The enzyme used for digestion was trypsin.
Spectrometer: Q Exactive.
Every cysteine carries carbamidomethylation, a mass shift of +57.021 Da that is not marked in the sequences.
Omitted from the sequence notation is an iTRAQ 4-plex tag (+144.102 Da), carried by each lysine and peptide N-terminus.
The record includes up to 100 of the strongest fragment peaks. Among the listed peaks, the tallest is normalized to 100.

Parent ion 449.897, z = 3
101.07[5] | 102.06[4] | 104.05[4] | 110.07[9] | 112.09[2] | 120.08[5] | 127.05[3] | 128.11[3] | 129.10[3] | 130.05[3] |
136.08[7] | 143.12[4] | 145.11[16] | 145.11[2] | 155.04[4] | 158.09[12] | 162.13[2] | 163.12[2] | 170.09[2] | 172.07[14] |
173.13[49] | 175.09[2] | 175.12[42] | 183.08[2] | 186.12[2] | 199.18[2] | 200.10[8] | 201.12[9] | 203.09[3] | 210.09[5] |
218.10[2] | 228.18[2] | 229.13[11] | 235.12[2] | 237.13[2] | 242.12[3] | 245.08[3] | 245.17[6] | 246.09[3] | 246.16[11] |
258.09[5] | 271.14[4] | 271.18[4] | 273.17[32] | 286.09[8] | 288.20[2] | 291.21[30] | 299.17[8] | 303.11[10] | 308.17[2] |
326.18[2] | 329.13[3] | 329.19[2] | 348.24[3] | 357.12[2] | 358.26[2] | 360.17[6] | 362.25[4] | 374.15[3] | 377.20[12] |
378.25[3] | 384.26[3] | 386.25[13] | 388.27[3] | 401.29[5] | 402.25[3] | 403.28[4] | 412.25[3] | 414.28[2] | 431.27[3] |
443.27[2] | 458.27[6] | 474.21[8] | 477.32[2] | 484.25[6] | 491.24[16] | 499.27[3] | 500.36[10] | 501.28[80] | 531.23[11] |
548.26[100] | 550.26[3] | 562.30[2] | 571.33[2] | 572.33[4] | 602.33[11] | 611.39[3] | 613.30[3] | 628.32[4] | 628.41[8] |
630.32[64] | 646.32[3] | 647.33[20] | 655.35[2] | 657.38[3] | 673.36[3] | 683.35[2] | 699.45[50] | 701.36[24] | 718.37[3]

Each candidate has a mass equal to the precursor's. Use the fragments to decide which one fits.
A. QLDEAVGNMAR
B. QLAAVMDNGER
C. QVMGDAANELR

A
b and y ions matched: 12 for A, 3 for B and 5 for C.

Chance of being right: 0.99
Assignments: 548.26 y5, 501.28 b3, 630.32 b4, 175.12 y1, 273.17 b1, 701.36 b5, 647.33 y6, 491.24 y4, 145.11 cleaved tag, 172.07 internal GN, 386.25 b2, 158.09 y1-NH3, 377.20 y3, 246.16 y2, 531.23 y5-NH3, 229.13 y2-NH3, 602.33 a4, 303.11 internal GNM, 474.21 y4-NH3, 245.17 a1, 484.25 b3-NH3, 360.17 y3-NH3, 101.07 Imm-Q, 102.06 Imm-E, 104.05 Imm-M, 271.14 internal VGN, 673.36 a5, 613.30 b4-NH3, 718.37 y7, 374.15 internal GNMA, 246.09 internal NM, 203.09 internal MA, 245.08 internal DE, 358.26 a2, 112.09 Imm-R-NH3, 175.09 internal MA-CO, 683.35 b5-H2O, 218.10 internal NM-CO